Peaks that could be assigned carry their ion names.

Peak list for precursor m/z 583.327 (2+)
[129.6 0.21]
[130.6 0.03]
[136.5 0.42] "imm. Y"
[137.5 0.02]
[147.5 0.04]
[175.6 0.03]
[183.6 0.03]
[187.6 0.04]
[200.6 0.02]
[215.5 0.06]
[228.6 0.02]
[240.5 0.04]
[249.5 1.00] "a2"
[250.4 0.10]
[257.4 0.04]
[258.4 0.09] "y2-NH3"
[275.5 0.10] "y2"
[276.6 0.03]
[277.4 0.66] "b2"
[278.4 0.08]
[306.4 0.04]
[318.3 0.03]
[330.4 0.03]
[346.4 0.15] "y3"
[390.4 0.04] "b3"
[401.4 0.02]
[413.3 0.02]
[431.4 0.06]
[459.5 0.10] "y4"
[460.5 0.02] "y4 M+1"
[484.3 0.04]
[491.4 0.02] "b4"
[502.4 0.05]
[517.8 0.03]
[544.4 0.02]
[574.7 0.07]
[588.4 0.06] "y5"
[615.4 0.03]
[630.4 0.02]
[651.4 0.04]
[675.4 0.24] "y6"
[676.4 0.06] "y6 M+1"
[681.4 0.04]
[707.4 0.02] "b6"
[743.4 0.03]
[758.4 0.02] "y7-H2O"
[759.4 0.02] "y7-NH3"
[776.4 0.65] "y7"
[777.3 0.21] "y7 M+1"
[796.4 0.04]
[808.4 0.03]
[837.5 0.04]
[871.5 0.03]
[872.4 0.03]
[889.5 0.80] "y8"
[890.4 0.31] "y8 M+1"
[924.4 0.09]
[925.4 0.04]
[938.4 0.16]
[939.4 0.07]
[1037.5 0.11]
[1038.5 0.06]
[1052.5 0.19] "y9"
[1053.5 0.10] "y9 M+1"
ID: IYITSELAQK - 0.99
Elemental formula: C53H88N12O17; Monoisotopic mass: 1164.6390 Da; Bond coverage: 8 of 9; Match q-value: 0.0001; Protein match: Integrator complex subunit 9 (IntS9, Q95TS5); Protein positions: 514-523; Protein's organism: Drosophila melanogaster; Observed mass: 1164.639 Da; Order not fixed by the main ion series: Q9-K10

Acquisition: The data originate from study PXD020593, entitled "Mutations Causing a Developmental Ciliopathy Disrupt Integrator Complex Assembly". The study covers Drosophila melanogaster and Homo sapiens. Sample conditions: strain: S2. Proteolysis: trypsin. Measurements were performed with Orbitrap Fusion as the instrument. MS2 resolution: low (0.5 m/z tolerance).